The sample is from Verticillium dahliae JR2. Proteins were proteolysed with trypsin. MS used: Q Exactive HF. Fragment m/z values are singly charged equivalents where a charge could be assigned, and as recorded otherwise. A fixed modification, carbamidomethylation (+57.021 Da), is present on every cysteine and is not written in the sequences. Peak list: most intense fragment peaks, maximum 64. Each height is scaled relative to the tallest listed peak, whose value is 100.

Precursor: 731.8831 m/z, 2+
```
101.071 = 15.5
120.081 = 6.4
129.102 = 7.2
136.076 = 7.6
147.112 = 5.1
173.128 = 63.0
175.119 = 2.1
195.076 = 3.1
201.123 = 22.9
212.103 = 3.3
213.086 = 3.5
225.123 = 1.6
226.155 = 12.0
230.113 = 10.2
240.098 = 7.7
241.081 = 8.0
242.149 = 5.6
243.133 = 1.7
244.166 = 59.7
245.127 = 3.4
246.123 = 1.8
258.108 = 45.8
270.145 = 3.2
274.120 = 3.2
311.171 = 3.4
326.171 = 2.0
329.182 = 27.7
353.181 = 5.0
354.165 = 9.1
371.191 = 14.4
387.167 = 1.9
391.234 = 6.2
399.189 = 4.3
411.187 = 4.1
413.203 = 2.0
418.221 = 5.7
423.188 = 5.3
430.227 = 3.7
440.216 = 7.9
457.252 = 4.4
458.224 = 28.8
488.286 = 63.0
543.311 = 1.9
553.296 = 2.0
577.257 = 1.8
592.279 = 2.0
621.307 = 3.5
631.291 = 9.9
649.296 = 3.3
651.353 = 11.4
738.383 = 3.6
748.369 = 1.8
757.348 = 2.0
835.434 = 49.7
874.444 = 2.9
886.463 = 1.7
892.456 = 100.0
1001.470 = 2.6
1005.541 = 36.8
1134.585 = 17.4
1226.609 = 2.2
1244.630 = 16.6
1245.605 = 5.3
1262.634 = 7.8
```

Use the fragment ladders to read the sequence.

The neutral mass is 1461.752 Da for the 2+ precursor at m/z 731.8831.

y series, read from the C-terminus, beginning at water plus a proton (19.018):
y1 147.112: +128.094 = K
y2 244.166: +97.054 = P
y3 391.234: +147.068 = F
y4 488.286: +97.052 = P
y5 651.353: +163.067 = Y
y6 738.383: +87.030 = S
y7 835.434: +97.051 = P
y8 892.456: +57.022 = G
y9 1005.541: +113.085 = L/I
y10 1134.585: +129.044 = E
y11 1262.634: +128.049 = Q
Last y -> MH+ (whole peptide): 200.12 = a gap that could be L/I + S, or T + V

b series, N-terminal end first, starting from the mass of a proton (1.007):
b2 201.123: +200.116 = a gap that could be L/I + S, or T + V
b3 329.182: +128.059 = Q
b4 458.224: +129.042 = E

Partial sequence: (200.116 Da)QELGPSYPFPK. Leu and Ile weigh the same, so both are written L.

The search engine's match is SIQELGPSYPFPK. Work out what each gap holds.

SI accounts for the 200.116 gap (calc. 200.116).
The whole peptide comes to 1461.750 Da, against 1461.752 measured.

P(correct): 0.99
Explained peaks:
101.07 immonium Q
120.08 immonium F
129.10 y1-H2O+
136.08 immonium Y
147.11 y1+
173.13 a2+
201.12 b2+
225.12 int EL-H2O
226.16 y2-H2O+
230.11 int QE-CO
240.10 int QE-H2O
242.15 int IQ
243.13 int EL
244.17 y2+
245.13 int PF
258.11 int QE
311.17 b3-H2O+
329.18 b3+
353.18 int IQE-H2O
371.19 int IQE
391.23 y3+
418.22 y7++
430.23 a4+
440.22 b4-H2O+
458.22 b4+
488.29 y4+
553.30 b5-H2O+
592.28 int PSYPF
651.35 y5+
738.38 y6+
835.43 y7+
874.44 y8-H2O+
892.46 y8+
1005.54 y9+
1134.59 y10+
1244.63 y11-H2O+
1245.61 y11-NH3+
1262.63 y11+